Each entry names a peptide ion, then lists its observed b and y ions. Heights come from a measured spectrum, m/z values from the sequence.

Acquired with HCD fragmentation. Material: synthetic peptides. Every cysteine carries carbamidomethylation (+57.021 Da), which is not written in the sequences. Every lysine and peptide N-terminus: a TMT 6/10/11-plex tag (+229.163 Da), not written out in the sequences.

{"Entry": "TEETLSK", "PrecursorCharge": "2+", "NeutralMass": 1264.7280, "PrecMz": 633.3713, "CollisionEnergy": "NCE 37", "mz_array": [331.218,376.276,460.260,463.308,576.392,589.303,677.440,690.351,803.435,806.482,890.467,935.525], "intensity_array": [61,100,48,61,35,69,61,47,44,31,24,37], "assignment": ["b1","y1","b2","y2","y3","b3","y4","b4","b5","y5","b6","y6"]}

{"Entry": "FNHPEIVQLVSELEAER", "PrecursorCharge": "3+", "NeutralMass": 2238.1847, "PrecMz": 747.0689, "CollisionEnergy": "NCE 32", "mz_array": [175.119,304.162,314.674,363.200,375.199,377.239,427.722,484.264,491.282,504.241,533.798,597.827,617.325,628.340,654.369,703.903,747.419,806.433,811.941,833.400,854.436,868.483,932.468,967.520,968.523,1045.552,1066.588,1173.611,1194.647,1272.679,1307.731,1385.763,1514.806,1611.859], "intensity_array": [7,1,7,2,7,1,100,80,9,6,56,90,13,55,36,6,41,4,2,62,7,1,54,7,3,36,9,33,3,19,1,8,1,1], "assignment": ["y1","y2","b3++","b4++","y3","b1","b5++","b6++","b2","y4","b7++","b8++","y5","b3","b9++","b10++","b11++","y14++","b12++","y7","b5","b13++","y8","b6","b15++","y9","b7","y10","b8","y11","b9","y12","y13","y14"]}

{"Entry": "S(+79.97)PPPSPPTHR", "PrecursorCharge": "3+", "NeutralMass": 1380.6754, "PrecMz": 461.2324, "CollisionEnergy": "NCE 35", "mz_array": [175.119,255.643,304.169,312.178,397.169,413.226,444.738,494.221,510.278,591.274,607.331,694.363,775.359,791.416], "intensity_array": [37,15,64,3,49,11,3,13,100,33,77,22,7,15], "assignment": ["y1","y4++","y5++","y2","b1","y3","y8++","b2","y4","b3","y5","y6","b5","y7"]}